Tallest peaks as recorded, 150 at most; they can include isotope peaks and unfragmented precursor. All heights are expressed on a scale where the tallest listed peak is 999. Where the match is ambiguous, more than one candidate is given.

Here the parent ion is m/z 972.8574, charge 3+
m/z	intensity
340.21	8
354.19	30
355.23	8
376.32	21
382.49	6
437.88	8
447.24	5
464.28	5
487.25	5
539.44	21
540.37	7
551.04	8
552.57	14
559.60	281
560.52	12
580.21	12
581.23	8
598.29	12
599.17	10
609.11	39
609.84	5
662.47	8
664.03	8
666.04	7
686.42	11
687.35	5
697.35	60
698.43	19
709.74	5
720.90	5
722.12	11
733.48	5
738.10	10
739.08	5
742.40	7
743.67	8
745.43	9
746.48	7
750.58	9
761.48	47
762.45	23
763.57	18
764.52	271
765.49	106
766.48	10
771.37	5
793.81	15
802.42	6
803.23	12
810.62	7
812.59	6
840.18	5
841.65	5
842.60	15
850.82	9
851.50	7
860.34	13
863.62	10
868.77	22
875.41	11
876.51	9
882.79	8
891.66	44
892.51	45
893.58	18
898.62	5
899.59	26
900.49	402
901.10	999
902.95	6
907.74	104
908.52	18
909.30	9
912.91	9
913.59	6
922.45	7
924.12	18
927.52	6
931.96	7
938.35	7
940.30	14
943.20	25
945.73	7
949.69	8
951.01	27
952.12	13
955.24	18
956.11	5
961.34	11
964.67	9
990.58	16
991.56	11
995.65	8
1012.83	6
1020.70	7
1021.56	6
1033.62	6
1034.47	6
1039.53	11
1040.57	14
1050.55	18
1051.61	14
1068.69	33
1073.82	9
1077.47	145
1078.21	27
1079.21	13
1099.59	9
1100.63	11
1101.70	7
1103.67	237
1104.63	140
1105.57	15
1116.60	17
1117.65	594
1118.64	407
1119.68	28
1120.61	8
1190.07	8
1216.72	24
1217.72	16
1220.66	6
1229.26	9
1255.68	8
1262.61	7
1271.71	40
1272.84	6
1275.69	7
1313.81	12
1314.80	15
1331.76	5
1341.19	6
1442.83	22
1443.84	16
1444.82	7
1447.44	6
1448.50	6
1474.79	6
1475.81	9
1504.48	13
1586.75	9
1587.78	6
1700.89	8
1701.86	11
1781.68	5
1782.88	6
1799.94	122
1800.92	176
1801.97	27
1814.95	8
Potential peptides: {"[TMT6plex]-SM[Oxidation]PTVTQIPLEGSNVPQQPQYK[TMT6plex]": "99%"}
PTMs: a TMT 6/10/11-plex tag on the N-terminus, oxidation on M2 and a TMT 6/10/11-plex tag on K22
Molecular formula: C123[13C]8H212N30[15N]2O40S
Precursor error: +1.2 ppm
Intensity explained: 55%
Cleavages seen: 9 of 21
Protein match: DNA-directed RNA polymerase III subunit RPC2 (POLR3B, Q9NW08)
Residues: 831-852
Order taken from the database: S1-V5, T6-I8, P9-E11, G12-N14, P16-Q17, P19-Q20
Explained peaks: y1 at 376.32; y2 at 539.44; y4 at 764.52; y5 at 892.51; y7 at 1117.65; y7++ at 559.60; y8 at 1216.72; y8++ at 609.11; y14++ at 907.74; b5 at 761.48; b8 at 1103.67; b11 at 1442.83; b15 at 1799.94; b15++ at 900.49; b18++ at 1077.47; b15-H2O++ at 891.66; y2 13C at 540.37; b5 13C at 762.45; y4 13C at 765.49; y5 13C at 893.58; b8 13C at 1104.63; y7 13C at 1118.64; y8 13C at 1217.72; b11 13C at 1443.84

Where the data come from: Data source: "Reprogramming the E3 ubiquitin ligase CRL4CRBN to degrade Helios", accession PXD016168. Sample source (organism): Homo sapiens. The enzyme used for digestion was trypsin. The instrument in this experiment was Orbitrap Fusion Lumos; ions were fragmented by CID. MS2 resolution: low (0.5 m/z tolerance).